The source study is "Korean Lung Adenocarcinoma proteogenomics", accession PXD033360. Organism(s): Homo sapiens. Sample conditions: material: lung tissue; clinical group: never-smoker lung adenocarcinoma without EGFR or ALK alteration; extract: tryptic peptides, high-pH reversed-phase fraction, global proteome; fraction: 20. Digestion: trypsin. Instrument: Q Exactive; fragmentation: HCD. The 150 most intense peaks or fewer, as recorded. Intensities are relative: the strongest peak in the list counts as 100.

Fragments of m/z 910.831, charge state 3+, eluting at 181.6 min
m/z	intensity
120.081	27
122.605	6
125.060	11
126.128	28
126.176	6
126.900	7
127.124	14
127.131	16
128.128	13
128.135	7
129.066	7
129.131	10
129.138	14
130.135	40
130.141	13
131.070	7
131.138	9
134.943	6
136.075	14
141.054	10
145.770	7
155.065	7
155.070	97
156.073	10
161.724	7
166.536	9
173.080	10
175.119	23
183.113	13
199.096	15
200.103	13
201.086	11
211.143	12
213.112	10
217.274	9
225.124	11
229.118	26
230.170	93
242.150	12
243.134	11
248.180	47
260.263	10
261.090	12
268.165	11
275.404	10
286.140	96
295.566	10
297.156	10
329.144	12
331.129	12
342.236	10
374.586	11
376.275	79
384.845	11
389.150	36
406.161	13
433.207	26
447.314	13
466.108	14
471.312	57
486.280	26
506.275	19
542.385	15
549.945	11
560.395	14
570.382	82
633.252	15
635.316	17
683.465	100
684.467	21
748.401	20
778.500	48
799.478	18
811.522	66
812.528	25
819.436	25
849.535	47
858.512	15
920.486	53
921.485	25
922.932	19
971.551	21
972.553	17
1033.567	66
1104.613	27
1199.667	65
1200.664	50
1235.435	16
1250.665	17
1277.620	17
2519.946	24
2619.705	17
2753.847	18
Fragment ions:
| m/z | ion |
|---|---|
| 175.119 | y1 +R |
| 506.275 | y4 +MLS |
| 635.316 | y5 +E |
| 748.401 | y6 +L |
| 819.436 | y7 +A |
| 920.486 | y8 +T |
| 1033.567 | y9 +L |
| 1104.613 | y10 +A |
| 471.312 | b2 +(tmt)-LQ |
| 570.382 | b3 +V |
| 683.465 | b4 +I |
| 811.522 | b5 +Q |
| 971.551 | b6 +C(cam) |
| 1199.667 | b8 +ID |
| 542.385 | a3 |
| 286.140 | internal-DVA |
| 329.144 | internal-AEQ |
| 389.150 | internal-C(cam)ID |
| 230.170 | tag ion |
| 126.128 | tag reporter |
| 127.124 | tag reporter |
| 127.131 | tag reporter |
| 128.128 | tag reporter |
| 128.135 | tag reporter |
| 129.131 | tag reporter |
| 129.138 | tag reporter |
| 130.135 | tag reporter |
| 130.141 | tag reporter |
| 131.138 | tag reporter |
| 684.467 | b4 isotope |
| 812.528 | b5 isotope |
| 921.485 | y8 isotope |
| 972.553 | b6 isotope |
| 1200.664 | b8 isotope |
First choice: (tmt)-LQVIQC(cam)IDVAEQALTALEMLSR
Confidence: 0.99
Not ruled out: none close
Mods: a TMT 6/10/11-plex tag on the N-terminus and carbamidomethylation on C6 | Chemical formula: C115[13C]4H205N30[15N]O37S2 | Calculated monoisotopic mass: 2729.4659 Da | Explained intensity: 54% | Protein match: E3 ubiquitin-protein ligase TRIP12 (TRIP12, Q14669) | Protein's organism: Homo sapiens | Neutral mass: 2729.471 Da